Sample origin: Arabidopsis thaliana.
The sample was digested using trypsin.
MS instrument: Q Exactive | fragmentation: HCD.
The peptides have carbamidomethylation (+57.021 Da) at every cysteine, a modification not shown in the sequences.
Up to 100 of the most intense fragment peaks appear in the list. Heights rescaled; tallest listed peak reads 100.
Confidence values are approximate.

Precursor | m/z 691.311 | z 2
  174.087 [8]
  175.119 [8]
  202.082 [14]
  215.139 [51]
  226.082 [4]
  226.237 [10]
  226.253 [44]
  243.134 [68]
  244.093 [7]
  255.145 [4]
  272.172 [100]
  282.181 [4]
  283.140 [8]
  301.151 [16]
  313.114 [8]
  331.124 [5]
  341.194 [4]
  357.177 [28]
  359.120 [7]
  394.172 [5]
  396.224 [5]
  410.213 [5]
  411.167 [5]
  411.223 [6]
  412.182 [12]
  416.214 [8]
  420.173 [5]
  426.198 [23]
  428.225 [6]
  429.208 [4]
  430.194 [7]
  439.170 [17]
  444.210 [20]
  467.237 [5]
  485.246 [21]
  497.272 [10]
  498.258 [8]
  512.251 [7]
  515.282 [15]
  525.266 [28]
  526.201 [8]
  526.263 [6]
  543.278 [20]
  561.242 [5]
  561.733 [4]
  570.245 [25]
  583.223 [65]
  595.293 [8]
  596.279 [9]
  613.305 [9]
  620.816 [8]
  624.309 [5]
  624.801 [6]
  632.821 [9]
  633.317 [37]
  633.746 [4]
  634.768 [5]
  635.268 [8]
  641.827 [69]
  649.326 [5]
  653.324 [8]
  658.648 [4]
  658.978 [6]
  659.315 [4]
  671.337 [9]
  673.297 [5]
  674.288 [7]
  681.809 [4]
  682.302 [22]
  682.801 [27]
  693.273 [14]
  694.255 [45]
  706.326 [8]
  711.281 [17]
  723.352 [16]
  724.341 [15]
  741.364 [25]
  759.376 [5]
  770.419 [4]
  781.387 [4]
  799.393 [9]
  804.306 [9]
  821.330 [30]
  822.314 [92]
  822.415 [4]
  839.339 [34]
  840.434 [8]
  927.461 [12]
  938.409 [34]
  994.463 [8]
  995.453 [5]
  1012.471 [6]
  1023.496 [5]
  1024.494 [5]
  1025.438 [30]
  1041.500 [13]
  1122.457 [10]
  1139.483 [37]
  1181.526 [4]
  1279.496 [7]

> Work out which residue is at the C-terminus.
Arginine (R).

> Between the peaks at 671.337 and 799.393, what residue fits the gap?
It works out to 128.056, which fits glutamine (Q) (residue mass 128.059).

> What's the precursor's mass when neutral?
It comes to 1380.607 Da, via (m/z − 1.00728) × 2.

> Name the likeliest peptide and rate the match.
LENSVQQGSS(+79.97)PR (0.99)

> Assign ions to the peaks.
174.087 internal NS-CO; 175.119 y1; 202.082 internal NS; 215.139 a2; 226.082 internal EN-H2O; 243.134 b2; 244.093 internal EN; 255.145 y2-NH3; 272.172 y2; 283.140 internal NSV-H2O; 301.151 internal NSV; 313.114 internal ENS-H2O; 331.124 internal ENS; 341.194 y3-H3PO4; 357.177 b3; 411.167 y7-H2O(2+); 416.214 a4; 420.173 y7(2+); 426.198 b4-H2O; 428.225 y4-H3PO4; 429.208 internal NSVQ; 430.194 internal ENSV; 439.170 y3; 444.210 b4; 485.246 y5-H3PO4; 515.282 a5; 525.266 b5-H2O; 526.201 y4; 543.278 b5; 561.242 y10-H2O(2+); 561.733 y10-NH3(2+); 570.245 y10(2+); 583.223 y5; 613.305 y6-H3PO4; 634.768 y11(2+); 653.324 b6-H2O; 671.337 b6; 682.302 precursor-H2O(2+); 682.801 precursor-NH3(2+); 693.273 y6-H2O; 694.255 y6-NH3; 711.281 y6; 741.364 y7-H3PO4; 781.387 b7-H2O; 799.393 b7; 821.330 y7-H2O; 822.314 y7-NH3; 839.339 y7; 840.434 y8-H3PO4; 927.461 y9-H3PO4; 938.409 y8; 1012.471 b10-H3PO4; 1025.438 y9; 1041.500 y10-H3PO4; 1122.457 y10-NH3; 1139.483 y10